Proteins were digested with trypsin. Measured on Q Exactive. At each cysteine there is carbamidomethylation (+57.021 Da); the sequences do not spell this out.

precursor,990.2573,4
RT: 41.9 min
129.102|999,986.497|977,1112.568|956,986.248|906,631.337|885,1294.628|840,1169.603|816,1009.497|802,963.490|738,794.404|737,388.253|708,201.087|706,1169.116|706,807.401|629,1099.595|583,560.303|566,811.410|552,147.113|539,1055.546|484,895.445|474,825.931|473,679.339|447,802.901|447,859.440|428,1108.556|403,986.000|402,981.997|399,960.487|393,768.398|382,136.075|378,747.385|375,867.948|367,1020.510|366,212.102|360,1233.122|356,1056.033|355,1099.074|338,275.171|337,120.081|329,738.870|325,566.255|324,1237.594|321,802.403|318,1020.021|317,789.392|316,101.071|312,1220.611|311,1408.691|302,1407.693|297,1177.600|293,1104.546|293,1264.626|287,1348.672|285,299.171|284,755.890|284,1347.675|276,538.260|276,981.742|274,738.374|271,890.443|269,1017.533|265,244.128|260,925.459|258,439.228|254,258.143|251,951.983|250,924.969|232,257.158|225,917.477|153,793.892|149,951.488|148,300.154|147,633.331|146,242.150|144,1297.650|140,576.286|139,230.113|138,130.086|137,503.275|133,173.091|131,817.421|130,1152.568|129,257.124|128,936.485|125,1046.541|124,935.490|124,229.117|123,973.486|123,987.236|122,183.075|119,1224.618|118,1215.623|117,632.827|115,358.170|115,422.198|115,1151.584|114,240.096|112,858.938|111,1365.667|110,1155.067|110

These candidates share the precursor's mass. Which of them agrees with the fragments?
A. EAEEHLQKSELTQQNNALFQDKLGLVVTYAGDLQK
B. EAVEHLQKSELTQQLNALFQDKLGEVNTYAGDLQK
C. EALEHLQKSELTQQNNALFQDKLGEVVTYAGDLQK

B

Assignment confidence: near certain, 99%
Ions assigned: 147.113 -> y1, 275.171 -> y2, 388.253 -> y3, 503.275 -> y4, 560.303 -> y5, 631.337 -> y6, 794.404 -> y7, 895.445 -> y8, 1009.497 -> y9, 1108.556 -> y10, 1237.594 -> y11, 1294.628 -> y12, 1407.693 -> y13, 768.398 -> y14^2, 825.931 -> y15^2, 963.490 -> y17^2, 1020.021 -> y18^2, 1055.546 -> y19^2, 1112.568 -> y20^2, 1169.116 -> y21^2, 1233.122 -> y22^2, 1347.675 -> y24^2, 936.485 -> y25^3, 201.087 -> b2, 300.154 -> b3, 566.255 -> b5, 679.339 -> b6, 807.401 -> b7, 935.490 -> b8, 1151.584 -> b10, 576.286 -> b10^2, 632.827 -> b11^2, 747.385 -> b13^2, 811.410 -> b14^2, 867.948 -> b15^2, 924.969 -> b16^2, 960.487 -> b17^2, 1152.568 -> b31^3, 129.102 -> y1-H2O, 130.086 -> y1-NH3, 257.158 -> y2-H2O, 258.143 -> y2-NH3, 439.228 -> y8-H2O^2, 817.421 -> y15-NH3^2, 1046.541 -> y19-H2O^2, 1224.618 -> y22-NH3^2, 183.075 -> b2-H2O, 789.392 -> b7-H2O, 917.477 -> b8-H2O, 1348.672 -> b12-NH3, 738.374 -> b13-H2O^2, 738.870 -> b13-NH3^2, 802.403 -> b14-H2O^2, 802.901 -> b14-NH3^2, 858.938 -> b15-H2O^2, 859.440 -> b15-NH3^2, 951.488 -> b17-H2O^2, 951.983 -> b17-NH3^2, 173.091 -> a2, 538.260 -> a5, 986.000 -> parent-NH3^4, 212.102 -> int TQ-H2O, 229.117 -> int VE, 230.113 -> int TQ, 242.150 -> int LQ, 244.128 -> int DK, 257.124 -> int QQ, 299.171 -> int LNA, 358.170 -> int TQQ, 101.071 -> immonium Q, 120.081 -> immonium F, 136.075 -> immonium Y, 633.331 -> b11^2 iso1, 986.248 -> parent-NH3^4 iso1, 986.497 -> parent-NH3^4 iso2, 1408.691 -> y13 iso1